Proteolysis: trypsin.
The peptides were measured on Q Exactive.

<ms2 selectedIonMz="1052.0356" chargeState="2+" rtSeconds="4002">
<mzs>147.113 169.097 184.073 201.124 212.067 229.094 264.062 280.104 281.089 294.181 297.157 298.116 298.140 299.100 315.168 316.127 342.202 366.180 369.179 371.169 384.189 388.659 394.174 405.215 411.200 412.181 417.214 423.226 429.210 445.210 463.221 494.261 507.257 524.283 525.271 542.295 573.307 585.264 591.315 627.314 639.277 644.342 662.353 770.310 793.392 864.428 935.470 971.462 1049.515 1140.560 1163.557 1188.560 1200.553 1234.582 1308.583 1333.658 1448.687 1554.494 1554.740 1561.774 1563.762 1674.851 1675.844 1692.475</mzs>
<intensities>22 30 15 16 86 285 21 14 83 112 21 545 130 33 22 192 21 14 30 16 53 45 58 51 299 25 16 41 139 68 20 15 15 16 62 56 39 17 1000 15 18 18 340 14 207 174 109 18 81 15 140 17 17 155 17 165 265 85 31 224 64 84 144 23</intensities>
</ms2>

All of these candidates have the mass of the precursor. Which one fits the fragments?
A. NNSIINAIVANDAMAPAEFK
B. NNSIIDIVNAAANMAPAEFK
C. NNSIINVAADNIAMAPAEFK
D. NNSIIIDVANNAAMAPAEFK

D

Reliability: confident
Fragment annotation:
- y5, 591.315
- b3-18, 298.116
- y6, 662.353
- b4-18, 411.200
- b2, 229.094
- y14, 1448.687
- y15, 1561.774
- y7, 793.392
- b3, 316.127
- y8, 864.428
- y13, 1333.658
- y12, 1234.582
- y16 M+1, 1675.844
- y11, 1163.557
- b4, 429.210
- PAE internal, 298.140
- y2, 294.181
- y9, 935.470
- b2-17, 212.067
- y16, 1674.851
- y10, 1049.515
- PAEF internal, 445.210
- b5-17, 525.271
- b5, 542.295
- y3-18, 405.215
- y3, 423.226
- y5-18, 573.307
- b3-17, 299.100
- AP internal, 169.097
- APAE internal, 369.179
- b4-17, 412.181
- y1, 147.113
- NSI internal, 315.168
- NSI-18 internal, 297.157
- IID internal, 342.202
- y6-18, 644.342
- b5-18, 524.283
- ANNA internal, 371.169
- SI internal, 201.124
- y4, 494.261